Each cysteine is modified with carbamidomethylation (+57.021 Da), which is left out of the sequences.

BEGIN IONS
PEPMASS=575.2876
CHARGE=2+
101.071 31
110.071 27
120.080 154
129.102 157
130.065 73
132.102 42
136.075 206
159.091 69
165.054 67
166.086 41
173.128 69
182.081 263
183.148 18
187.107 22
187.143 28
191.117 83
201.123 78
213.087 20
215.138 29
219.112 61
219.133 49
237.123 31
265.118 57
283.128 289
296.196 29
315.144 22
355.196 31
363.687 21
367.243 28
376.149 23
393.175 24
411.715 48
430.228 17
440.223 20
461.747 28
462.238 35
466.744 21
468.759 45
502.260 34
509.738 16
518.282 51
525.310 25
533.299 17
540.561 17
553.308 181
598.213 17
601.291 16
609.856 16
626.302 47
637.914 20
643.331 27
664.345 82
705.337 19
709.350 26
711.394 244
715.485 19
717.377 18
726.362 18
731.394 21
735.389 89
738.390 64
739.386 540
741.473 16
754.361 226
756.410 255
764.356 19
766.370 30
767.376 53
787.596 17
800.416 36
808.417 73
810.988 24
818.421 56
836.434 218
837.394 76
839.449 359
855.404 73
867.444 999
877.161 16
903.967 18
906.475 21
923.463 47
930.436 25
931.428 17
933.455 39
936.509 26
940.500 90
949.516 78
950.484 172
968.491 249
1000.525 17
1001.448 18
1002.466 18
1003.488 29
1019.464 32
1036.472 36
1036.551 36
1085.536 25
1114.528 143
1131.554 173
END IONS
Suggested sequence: LPRGEWQTY (confident, 99%)
Molecular formula: C53H76N14O15
Theoretical neutral mass: 1148.5615 Da
Mass error: -0.7 ppm
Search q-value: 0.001
Protein: Protein sidekick-1 (SDK1, Q7Z5N4)
Protein positions: 1519-1527
Order taken from the database: P2-R3, G4-E5
Assigned peaks:
  867.444 b7
  739.386 b6
  839.449 a7
  283.128 y2
  182.081 y1
  968.491 b8
  711.394 a6
  754.361 int PRGEWQ
  136.075 imm(Y)
  553.308 b5
  950.484 b8-H2O
  940.500 a8
  159.091 imm(W)
  265.118 y2-H2O
  626.302 int PRGEW
  1036.472 y8
  1019.464 y8-NH3
  101.071 imm(Q)
  367.243 b3
  525.310 a5
  393.175 y3-H2O
  315.144 int WQ
  440.223 int PRGE
  183.148 a2
  509.738 y8-H2O^2

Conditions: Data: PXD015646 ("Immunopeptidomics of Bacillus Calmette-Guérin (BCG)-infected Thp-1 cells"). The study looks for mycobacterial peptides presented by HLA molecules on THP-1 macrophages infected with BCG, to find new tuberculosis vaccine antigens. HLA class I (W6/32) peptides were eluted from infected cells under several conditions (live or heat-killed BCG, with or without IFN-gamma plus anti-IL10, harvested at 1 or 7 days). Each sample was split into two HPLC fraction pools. Experimental condition: organism: Homo sapiens infected with Mycobacterium bovis BCG; strain: THP-1; material: macrophage-like cells (PMA-differentiated); treatment: infection with BCG-GFP; extract: HLA class I-bound peptides (W6/32 immunoprecipitation); fraction: pooled odd HPLC fractions. Digestion enzyme: none used. Measured on Orbitrap Fusion Lumos.